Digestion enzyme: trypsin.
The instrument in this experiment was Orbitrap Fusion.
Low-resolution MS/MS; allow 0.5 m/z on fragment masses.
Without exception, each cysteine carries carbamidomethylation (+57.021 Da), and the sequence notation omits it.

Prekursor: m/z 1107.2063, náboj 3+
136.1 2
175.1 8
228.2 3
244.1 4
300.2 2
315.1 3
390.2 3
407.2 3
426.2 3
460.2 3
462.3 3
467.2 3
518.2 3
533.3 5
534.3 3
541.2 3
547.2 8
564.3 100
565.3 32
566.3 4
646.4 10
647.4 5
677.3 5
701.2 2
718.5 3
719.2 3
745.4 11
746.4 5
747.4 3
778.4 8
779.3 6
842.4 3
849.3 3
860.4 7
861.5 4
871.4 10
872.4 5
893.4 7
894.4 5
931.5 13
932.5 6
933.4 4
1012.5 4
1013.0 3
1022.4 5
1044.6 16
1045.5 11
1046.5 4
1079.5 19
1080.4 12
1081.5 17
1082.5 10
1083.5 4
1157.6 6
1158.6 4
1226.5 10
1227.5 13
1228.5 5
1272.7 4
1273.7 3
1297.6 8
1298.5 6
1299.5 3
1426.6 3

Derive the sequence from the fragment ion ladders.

Neutral precursor mass: 3318.597 Da, from m/z 1107.2063 at charge 3+.

The y series is read from the C-terminus and starts from water plus a proton (19.018):
y1 175.1: +156.1 = R
y3 467.2: +292.1 = a mass that would fit E + Y
y4 564.3: +97.1 = P
y5 677.3: +113.0 = L/I
y6 778.4: +101.1 = T
y7 893.4: +115.0 = D
y8 1022.4: +129.0 = E
y9 1079.5: +57.1 = G
y10 1226.5: +147.0 = F
y11 1297.6: +71.1 = A
y12 1426.6: +129.0 = E
How far from the last y ion to MH+? 1893.0 = an open gap

The b-ion series, read from the N-terminus, with a start of 1.007 (one proton):
b? 462.3: +461.3 = an open gap
b? 533.3: +71.0 = A
b? 646.4: +113.1 = L/I
b? 745.4: +99.0 = V
b? 860.4: +115.0 = D
b? 931.5: +71.1 = A
b? 1044.6: +113.1 = L/I
b? 1157.6: +113.0 = L/I
b? 1272.7: +115.1 = D

Between the cleavages of b 1272.7 and y 1426.6, by the precursor mass: 621.3 = an open gap

Reading, N- to C-terminus: <461.3>ALVDALLD<621.3>EAFGEDTLP<292.1>R (unresolved stretches are given as masses). Read L as L or I.

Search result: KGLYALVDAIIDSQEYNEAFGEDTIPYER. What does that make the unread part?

461.3 Da is KGLY, whose residues add up to 461.264.
621.3 Da is SQEYN, whose residues add up to 621.239.
292.1 Da is YE, whose residues add up to 292.106.
Peptide mass: 3318.593 Da (calculated).

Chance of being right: 99%
Ions assigned: 136.1 [Imm-Y]; 175.1 [y1]; 462.3 [b4]; 467.2 [y3]; 533.3 [b5]; 547.2 [y4-NH3]; 564.3 [y4]; 565.3 [y4 isotope]; 646.4 [b6]; 647.4 [b6 isotope]; 677.3 [y5]; 745.4 [b7]; 746.4 [b7 isotope]; 778.4 [y6]; 842.4 [b8-H2O]; 860.4 [b8]; 861.5 [b8 isotope]; 893.4 [y7]; 931.5 [b9]; 932.5 [b9 isotope]; 1022.4 [y8]; 1044.6 [b10]; 1045.5 [b10 isotope]; 1079.5 [y9]; 1080.4 [y9 isotope]; 1157.6 [b11]; 1158.6 [b11 isotope]; 1226.5 [y10]; 1272.7 [b12]; 1273.7 [b12 isotope]; 1297.6 [y11]; 1298.5 [y11 isotope]; 1426.6 [y12]